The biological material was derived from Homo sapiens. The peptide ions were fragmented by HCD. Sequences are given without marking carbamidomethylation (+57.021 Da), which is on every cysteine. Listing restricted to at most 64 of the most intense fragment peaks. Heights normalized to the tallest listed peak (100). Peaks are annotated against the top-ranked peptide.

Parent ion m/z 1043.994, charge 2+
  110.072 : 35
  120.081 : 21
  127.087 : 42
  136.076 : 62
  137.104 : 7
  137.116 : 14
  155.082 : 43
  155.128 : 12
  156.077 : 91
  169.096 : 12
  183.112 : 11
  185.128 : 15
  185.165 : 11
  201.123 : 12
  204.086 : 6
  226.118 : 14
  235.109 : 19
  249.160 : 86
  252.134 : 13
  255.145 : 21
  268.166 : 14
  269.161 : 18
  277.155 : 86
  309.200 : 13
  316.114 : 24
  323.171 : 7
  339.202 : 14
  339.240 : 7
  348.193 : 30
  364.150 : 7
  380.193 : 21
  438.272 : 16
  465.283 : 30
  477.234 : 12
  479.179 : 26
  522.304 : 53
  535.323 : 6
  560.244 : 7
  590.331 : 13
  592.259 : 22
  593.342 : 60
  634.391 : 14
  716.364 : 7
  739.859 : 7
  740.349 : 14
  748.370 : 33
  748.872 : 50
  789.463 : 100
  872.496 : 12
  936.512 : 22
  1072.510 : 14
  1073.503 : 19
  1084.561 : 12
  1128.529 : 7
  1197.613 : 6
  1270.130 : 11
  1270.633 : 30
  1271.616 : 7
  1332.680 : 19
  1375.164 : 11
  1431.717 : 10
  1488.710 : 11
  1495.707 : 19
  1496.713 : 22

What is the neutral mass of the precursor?
2085.973 Da, calculated as (m/z − 1.00728) × 2.

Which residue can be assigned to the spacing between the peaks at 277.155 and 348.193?
Between the peaks lies a gap of 71.038, matching alanine (A), for which the residue mass is 71.037.

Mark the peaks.
- y1, 156.08
- y2, 255.15
- y4, 465.28
- y5, 522.30
- y6, 593.34
- y8, 789.46
- y11, 1197.61
- y14²⁺, 748.37
- b2, 277.16
- b3, 348.19
- b4, 477.23
- b5, 592.26
- y9-CH4SO, 872.50
- y14-NH3²⁺, 739.86
- a2, 249.16
- internal GP-CO, 127.09
- internal GP, 155.08
- internal AGP, 226.12
- internal YA, 235.11
- internal PVA, 268.17
- internal AED, 316.11
- internal AGPL, 339.20
- internal YAE, 364.15
- internal YAED, 479.18
- internal PVAGPL, 535.32
- internal PSNNF, 560.24
- immonium H, 110.07
- immonium F, 120.08
- immonium Y, 136.08
- y14²⁺ iso1, 748.87

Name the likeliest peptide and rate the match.
- IYAEDPSNNFM[+15.9949]PVAGPLVH (90%)

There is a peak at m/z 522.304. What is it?
The peak at m/z 522.304 is y5: the last 5 residues (GPLVH), charge 1+.

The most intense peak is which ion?
That peak, m/z 789.463, is y8: the last 8 residues (PVAGPLVH), charge 1+.

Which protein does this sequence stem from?
Methylcrotonoyl-CoA carboxylase subunit alpha, mitochondrial (MCCC1, Q96RQ3), residues 386 to 404.

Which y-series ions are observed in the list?
y1, y2, y4, y5, y6, y8, y11 and y14.